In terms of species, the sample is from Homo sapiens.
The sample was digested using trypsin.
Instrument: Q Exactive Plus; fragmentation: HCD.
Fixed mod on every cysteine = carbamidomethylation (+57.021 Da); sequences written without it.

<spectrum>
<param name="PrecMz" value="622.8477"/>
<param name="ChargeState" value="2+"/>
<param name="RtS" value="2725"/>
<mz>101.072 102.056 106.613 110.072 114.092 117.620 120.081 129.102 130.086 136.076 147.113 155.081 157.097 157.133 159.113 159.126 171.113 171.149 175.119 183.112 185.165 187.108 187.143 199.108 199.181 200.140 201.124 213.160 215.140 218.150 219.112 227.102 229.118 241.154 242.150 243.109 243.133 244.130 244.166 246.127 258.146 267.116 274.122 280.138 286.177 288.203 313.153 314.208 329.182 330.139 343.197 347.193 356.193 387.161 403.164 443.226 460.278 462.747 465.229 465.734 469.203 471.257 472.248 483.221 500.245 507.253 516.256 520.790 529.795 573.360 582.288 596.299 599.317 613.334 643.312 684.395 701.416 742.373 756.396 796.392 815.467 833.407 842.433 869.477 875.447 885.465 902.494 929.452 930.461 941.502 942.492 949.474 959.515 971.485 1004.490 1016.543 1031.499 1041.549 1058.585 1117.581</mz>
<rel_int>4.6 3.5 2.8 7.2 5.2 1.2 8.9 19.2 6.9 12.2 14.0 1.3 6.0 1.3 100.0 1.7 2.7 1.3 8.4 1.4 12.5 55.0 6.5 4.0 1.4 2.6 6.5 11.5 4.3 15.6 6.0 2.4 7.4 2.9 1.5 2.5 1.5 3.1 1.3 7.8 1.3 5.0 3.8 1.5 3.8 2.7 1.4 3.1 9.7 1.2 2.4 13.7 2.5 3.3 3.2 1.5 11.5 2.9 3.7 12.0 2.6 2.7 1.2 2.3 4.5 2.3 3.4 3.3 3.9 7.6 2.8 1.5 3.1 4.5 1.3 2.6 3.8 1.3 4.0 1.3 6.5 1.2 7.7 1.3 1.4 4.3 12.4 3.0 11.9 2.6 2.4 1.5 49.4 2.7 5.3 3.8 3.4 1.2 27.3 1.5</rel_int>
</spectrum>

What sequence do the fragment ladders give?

Precursor at m/z 622.8477 and 2+, hence neutral mass 1243.681 Da.

y series (read from the C-terminus; start 19.018, water plus a proton):
y1 147.113: +128.095 = K
y2 218.150: +71.037 = A
y3 347.193: +129.043 = E
y4 460.278: +113.085 = L/I
y5 573.360: +113.082 = L/I
y6 701.416: +128.056 = Q
y7 815.467: +114.051 = N
y8 902.494: +87.027 = S
y9 959.515: +57.021 = G
y10 1058.585: +99.070 = V
MH+ exceeds the last y ion by 186.10, corresponding to tentatively S + V, order unknown

b ions read from the N-terminal end; the starting point is a proton (1.007):
b2 187.108: +186.101 = tentatively S + V, order unknown
b3 286.177: +99.069 = V
b4 343.197: +57.020 = G

These singly charged ions give only part of the sequence: {186.101}VGSNQLLEAK. L is written for L/I.

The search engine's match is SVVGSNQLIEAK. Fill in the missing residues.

186.101 Da is SV, whose residues add up to 186.100.
Total: 1243.677 Da calculated, 1243.681 Da from the precursor.

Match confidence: secure, 99%
Fragment annotation:
m/z 147.11: y1
m/z 218.15: y2
m/z 347.19: y3
m/z 460.28: y4
m/z 573.36: y5
m/z 701.42: y6
m/z 815.47: y7
m/z 902.49: y8
m/z 959.52: y9
m/z 1058.59: y10
m/z 529.80: y10++
m/z 187.11: b2
m/z 286.18: b3
m/z 343.20: b4
m/z 129.10: y1-H2O
m/z 130.09: y1-NH3
m/z 200.14: y2-H2O
m/z 201.12: y2-NH3
m/z 329.18: y3-H2O
m/z 684.40: y6-NH3
m/z 885.47: y8-NH3
m/z 941.50: y9-H2O
m/z 942.49: y9-NH3
m/z 471.26: y9-H2O++
m/z 1041.55: y10-NH3
m/z 520.79: y10-H2O++
m/z 159.11: a2
m/z 157.10: internal VG
m/z 215.14: internal IE-CO
m/z 242.15: internal QL
m/z 243.11: internal NQ
m/z 243.13: internal IE
m/z 244.13: internal VGS
m/z 330.14: internal SNQ
m/z 356.19: internal NQL
m/z 387.16: internal GSNQ
m/z 443.23: internal SNQL
m/z 101.07: imm(Q)
m/z 102.06: imm(E)